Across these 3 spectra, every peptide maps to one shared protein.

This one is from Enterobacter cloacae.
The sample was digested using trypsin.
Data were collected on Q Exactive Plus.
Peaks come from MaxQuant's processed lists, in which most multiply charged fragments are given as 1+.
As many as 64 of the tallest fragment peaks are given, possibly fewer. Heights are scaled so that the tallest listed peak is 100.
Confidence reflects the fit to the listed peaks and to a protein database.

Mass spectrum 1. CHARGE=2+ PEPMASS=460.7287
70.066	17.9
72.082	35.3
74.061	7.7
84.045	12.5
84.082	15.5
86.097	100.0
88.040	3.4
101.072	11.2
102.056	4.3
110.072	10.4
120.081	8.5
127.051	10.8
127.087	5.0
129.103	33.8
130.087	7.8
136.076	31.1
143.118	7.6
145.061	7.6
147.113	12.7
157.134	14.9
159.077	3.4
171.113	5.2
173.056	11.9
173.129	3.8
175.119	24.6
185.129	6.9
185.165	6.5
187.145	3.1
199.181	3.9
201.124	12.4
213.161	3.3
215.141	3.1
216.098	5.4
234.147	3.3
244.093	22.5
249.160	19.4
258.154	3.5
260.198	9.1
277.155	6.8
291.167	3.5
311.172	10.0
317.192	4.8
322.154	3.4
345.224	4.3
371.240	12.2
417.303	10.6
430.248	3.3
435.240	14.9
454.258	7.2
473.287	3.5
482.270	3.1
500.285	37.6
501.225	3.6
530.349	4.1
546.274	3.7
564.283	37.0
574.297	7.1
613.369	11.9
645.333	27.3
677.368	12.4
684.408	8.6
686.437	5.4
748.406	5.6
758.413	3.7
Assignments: 175.119 is y1 +R | 322.154 is y2 +M(+15.99) | 435.240 is y3 +L | 564.283 is y4 +E | 677.368 is y5 +L | 748.406 is y6 +A | 173.056 is b2 +GD | 244.093 is b3 +A | 258.154 is y2-CH4SO | 371.240 is y3-CH4SO | 500.285 is y4-CH4SO | 546.274 is y4-H2O | 613.369 is y5-CH4SO | 684.408 is y6-CH4SO | 145.061 is a2 | 216.098 is a3 | 84.045 is imm(E-H2O) | 86.097 is imm(L/I) | 88.040 is imm(D) | 102.056 is imm(E)
Call: GDALELM(+15.99)R (0.99)

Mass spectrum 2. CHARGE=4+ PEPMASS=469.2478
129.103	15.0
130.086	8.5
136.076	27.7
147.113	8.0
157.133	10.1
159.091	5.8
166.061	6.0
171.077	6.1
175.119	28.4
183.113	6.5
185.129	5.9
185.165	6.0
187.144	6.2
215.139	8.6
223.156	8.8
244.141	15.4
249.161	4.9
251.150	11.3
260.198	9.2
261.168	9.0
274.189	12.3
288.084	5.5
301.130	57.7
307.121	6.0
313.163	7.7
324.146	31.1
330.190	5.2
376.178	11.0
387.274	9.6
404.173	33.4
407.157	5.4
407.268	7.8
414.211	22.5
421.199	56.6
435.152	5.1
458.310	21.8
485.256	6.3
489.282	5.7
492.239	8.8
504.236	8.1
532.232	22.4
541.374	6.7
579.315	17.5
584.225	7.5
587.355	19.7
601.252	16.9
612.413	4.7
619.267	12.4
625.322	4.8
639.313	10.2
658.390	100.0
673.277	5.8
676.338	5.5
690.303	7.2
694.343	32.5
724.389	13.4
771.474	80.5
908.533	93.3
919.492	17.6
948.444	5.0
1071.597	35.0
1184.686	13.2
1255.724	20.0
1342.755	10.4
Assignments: 175.119 is y1 +R | 274.189 is y2 +V | 387.274 is y3 +L | 458.310 is y4 +A | 587.355 is y5 +E | 658.390 is y6 +A | 771.474 is y7 +I | 908.533 is y8 +H | 1071.597 is y9 +Y | 1184.686 is y10 +L | 1255.724 is y11 +A | 1342.755 is y12 +S | 244.141 is b2 +RS | 404.173 is b3 +C(+57.02) | 532.232 is b4 +Q | 619.267 is b5 +S | 690.303 is b6 +A | 601.252 is b5-H2O | 301.130 is b5-H2O++ | 673.277 is b6-NH3 | 948.444 is b8-H2O | 376.178 is a3 | 504.236 is a4 | 625.322 is p+++ | 157.133 is AL-CO internal | 185.129 is AL internal | 223.156 is HI-CO internal | 251.150 is HI internal | 414.211 is LYH internal | 485.256 is ALYH internal | 136.076 is imm(Y)
Call: RSC(+57.02)QSALYHIAEALVR (0.99)

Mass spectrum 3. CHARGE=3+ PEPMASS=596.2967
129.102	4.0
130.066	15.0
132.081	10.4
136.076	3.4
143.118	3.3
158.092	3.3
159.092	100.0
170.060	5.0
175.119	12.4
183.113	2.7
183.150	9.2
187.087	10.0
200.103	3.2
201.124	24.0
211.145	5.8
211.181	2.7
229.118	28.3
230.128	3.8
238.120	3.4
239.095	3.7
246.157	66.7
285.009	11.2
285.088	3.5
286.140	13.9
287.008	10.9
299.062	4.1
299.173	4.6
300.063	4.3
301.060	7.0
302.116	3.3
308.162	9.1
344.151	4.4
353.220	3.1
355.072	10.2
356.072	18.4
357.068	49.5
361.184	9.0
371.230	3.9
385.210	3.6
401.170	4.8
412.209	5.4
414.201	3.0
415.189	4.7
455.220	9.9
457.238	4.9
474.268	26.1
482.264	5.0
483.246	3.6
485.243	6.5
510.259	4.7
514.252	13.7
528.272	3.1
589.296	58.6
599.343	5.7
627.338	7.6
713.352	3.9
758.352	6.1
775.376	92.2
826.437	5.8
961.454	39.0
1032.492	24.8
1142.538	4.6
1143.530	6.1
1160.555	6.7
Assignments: 175.119 is y1 +R | 246.157 is y2 +A | 361.184 is y3 +D | 474.268 is y4 +L | 589.296 is y5 +D | 775.376 is y6 +W | 961.454 is y7 +W | 1032.492 is y8 +A | 1160.555 is y9 +Q | 229.118 is b2 +VE | 514.252 is b5 +IDG | 627.338 is b6 +I | 826.437 is b8 +QA | 158.092 is y1-NH3 | 758.352 is y6-NH3 | 1142.538 is y9-H2O | 1143.530 is y9-NH3 | 201.124 is a2 | 599.343 is a6 | 200.103 is QA internal | 286.140 is IDG internal | 299.173 is GIQ internal | 302.116 is WD internal | 344.151 is DLD internal | 414.201 is DGIQ internal | 415.189 is EIDG internal | 159.092 is imm(W)
Call: VEIDGIQAWWDLDAR (0.99)

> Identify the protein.
Isoleucine--tRNA ligase (ileS, A0A7H8U9I7).

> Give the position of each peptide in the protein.
GDALELMR (298-305), VEIDGIQAWWDLDAR (500-514), RSCQSALYHIAEALVR (746-761).

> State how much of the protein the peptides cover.
Residues covered: 39; residues in the protein: 938; coverage: 4%.